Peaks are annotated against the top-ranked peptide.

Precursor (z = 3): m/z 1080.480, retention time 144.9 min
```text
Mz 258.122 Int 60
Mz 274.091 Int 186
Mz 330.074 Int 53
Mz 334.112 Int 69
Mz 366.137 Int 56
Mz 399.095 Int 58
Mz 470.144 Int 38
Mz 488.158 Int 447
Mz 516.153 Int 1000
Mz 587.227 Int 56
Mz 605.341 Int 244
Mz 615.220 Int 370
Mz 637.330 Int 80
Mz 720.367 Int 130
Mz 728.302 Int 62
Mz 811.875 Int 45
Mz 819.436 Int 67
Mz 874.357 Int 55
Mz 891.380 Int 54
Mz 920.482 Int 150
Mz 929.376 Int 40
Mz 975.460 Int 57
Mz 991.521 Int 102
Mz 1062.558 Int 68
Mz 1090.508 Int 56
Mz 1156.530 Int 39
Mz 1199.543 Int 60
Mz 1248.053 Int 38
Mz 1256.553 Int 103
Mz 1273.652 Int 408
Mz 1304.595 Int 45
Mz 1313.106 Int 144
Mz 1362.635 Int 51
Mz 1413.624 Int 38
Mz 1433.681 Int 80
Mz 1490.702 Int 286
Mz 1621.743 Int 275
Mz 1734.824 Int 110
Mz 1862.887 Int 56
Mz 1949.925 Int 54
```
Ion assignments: 605.341 is y5 | 720.367 is y6 +D | 819.436 is y7 +V | 920.482 is y8 +T | 991.521 is y9 +A | 1062.558 is y10 +A | 1273.652 is y12 +PN | 637.330 is y12²⁺ | 1433.681 is y13 +C(+57.02) | 1490.702 is y14 +G | 1621.743 is y15 +M | 1734.824 is y16 +I | 1862.887 is y18 +GA | 1949.925 is y19 +S | 975.460 is y19²⁺ | 1090.508 is y21²⁺ +TE | 1199.543 is y23²⁺ +SM | 1256.553 is y24²⁺ +N | 1313.106 is y25²⁺ +I | 1362.635 is y26²⁺ +V | 330.074 is b3 +C(+39.99)DA | 516.153 is b4 +W | 615.220 is b5 +V | 728.302 is b6 +I | 929.376 is b8 +NS | 1248.053 is y24-NH3²⁺ | 1304.595 is y25-NH3²⁺ | 488.158 is a4 | 587.227 is a5 | 258.122 is internal AW
Candidate: C(+39.99)DAWVINSMTESGAIMGC(+57.02)PNAATVDGC(+57.02)LKK
Posterior probability: 70%

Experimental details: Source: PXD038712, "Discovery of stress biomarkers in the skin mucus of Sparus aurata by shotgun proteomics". This one is from Sparus aurata. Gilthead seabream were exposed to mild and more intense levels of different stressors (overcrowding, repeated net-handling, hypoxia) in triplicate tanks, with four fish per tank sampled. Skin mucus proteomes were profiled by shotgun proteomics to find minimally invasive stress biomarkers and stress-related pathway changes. Sample conditions: material: skin mucus; treatment: hypoxia. The protease here was trypsin. Spectrometer: Q Exactive.